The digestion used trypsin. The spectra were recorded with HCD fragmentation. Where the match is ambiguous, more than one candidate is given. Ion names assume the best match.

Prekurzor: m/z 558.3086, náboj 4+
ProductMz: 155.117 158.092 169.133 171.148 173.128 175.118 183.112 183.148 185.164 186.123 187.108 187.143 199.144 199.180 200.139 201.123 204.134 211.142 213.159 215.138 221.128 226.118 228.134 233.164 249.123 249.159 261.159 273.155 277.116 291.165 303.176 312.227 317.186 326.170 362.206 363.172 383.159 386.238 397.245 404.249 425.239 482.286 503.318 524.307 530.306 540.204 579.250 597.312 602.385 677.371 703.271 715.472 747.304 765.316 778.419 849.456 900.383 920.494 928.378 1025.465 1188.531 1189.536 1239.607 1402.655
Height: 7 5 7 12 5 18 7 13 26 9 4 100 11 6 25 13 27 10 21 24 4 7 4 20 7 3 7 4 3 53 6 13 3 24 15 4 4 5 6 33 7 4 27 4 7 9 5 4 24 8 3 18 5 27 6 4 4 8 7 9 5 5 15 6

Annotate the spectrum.
171.15 internal-VV-CO, 173.13 internal-LS-CO, 183.11 internal-LS-H2O, 183.15 internal-LP-CO, 185.16 internal-LV-CO, 186.12 y2-H2O, 187.11 y2-NH3, 187.14 a2, 199.14 internal-VV, 201.12 internal-LS, 204.13 y2, 211.14 internal-LP, 213.16 internal-LV, 215.14 b2, 226.12 internal-PQ, 233.16 internal-IF-CO, 261.16 internal-IF, 273.16 y3-H2O, 291.17 y3, 312.23 internal-LVV, 362.21 b3, 386.24 y4-H2O, 404.25 y4, 503.32 y5, 579.25 internal-PQHTD, 602.39 y6, 715.47 y7, 920.49 b8-H2O, 1239.61 b11, 1402.66 b12

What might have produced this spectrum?
1. TIFLPQHTDADYILVVLSGK, probability 99%

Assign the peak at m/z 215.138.
Peak m/z 215.138 -> b2: the first 2 residues (TI), charge 1+.